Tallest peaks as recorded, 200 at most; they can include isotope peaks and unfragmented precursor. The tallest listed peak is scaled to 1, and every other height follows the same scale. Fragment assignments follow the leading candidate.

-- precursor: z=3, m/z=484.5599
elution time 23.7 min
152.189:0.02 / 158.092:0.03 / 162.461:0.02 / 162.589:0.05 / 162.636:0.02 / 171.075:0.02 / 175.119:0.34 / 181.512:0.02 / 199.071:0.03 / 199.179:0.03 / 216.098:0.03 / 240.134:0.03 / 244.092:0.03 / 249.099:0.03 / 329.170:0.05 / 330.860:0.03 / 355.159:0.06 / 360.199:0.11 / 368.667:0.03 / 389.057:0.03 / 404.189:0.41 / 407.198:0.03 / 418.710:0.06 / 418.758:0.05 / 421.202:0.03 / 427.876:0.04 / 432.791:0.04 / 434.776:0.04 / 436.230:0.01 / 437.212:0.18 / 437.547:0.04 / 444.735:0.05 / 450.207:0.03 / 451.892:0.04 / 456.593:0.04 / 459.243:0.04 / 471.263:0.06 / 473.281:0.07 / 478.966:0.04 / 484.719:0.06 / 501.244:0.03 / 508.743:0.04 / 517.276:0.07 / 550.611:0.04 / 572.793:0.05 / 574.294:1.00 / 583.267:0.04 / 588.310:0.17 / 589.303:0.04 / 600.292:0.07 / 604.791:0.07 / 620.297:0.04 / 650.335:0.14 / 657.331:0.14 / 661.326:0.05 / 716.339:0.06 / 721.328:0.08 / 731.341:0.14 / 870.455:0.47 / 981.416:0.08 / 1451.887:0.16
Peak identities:
175.12,y1 +R
404.19,y3 +ND
517.28,y4 +L
574.29,y5 +G
721.33,y6 +M[Oxidation]
981.42,y8 +EM
604.79,y10^2+ +KV
244.09,b2 +NE
600.29,b5 +KVE
731.34,b6 +M
158.09,y1-NH3
657.33,y6-CH4SO
572.79,y10-CH4SO^2+
355.16,b3-NH3
583.27,b5-NH3
216.10,a2
Suggested sequence: NEKVEMM[Oxidation]GLNDR - near certain
Calculated mass: 1450.6544 Da
Mass error: +2.4 ppm
Intensity explained: 49%
Cleavages seen: 8 of 11
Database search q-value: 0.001
Precursor neutral mass: 1450.658 Da
Residues the ladder does not order: N1-E2, K3-V4, N10-D11

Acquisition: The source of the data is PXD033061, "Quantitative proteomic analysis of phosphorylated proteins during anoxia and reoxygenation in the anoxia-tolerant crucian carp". The sample originates from Carassius carassius. Experimental condition: material: brain; extract: phosphopeptides (TiO2 enrichment). For digestion, trypsin was used. Spectra from Q Exactive.